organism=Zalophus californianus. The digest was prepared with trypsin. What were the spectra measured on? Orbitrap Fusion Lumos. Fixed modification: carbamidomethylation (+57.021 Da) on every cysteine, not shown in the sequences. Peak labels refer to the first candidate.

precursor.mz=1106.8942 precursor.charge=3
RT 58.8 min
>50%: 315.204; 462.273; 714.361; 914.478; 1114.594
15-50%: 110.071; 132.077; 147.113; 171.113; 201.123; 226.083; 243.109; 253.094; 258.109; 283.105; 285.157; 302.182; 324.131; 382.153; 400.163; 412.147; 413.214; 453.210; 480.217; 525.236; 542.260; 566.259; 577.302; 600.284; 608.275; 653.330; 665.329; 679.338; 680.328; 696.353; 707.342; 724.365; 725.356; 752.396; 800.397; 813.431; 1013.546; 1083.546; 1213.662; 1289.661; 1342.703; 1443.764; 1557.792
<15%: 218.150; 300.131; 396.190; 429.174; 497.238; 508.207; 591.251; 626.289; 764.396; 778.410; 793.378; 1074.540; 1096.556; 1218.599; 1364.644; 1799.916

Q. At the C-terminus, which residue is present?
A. K, that is, lysine.

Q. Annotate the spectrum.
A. y1 +K 147.113; y2 +A 218.150; y3 +P 315.204; y4 +F 462.273; y5 +D 577.302; y6 +H 714.361; y7 +V 813.431; y8 +T 914.478; y9 +V 1013.546; y10 +T 1114.594; y11 +V 1213.662; y12 +E 1342.703; y13 +T 1443.764; y14 +N 1557.792; y16 +NQ 1799.916; b2 +LG 171.113; b3 +N 285.157; b4 +Q 413.214; b5 +E 542.260; y2-NH3 201.123; y6-H2O 696.353; b4-NH3 396.190; b5-NH3 525.236; b6-NH3 626.289; b7-H2O 724.365; b7-NH3 725.356; int. NQ 243.109; int. HD 253.094; int. QE 258.109; int. GNQ 300.131; int. AHD 324.131; int. HDF 400.163; int. GNQE 429.174; int. TVHD 453.210; imm. H 110.071

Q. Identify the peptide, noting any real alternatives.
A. {"LGNQETVVLEAHDLNQNTEVTVTVHDFPAK": "99%"}

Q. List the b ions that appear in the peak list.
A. b2, b3, b4 and b5.

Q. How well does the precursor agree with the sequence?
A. Against the calculated m/z of 1106.8915, the error is +2.4 ppm.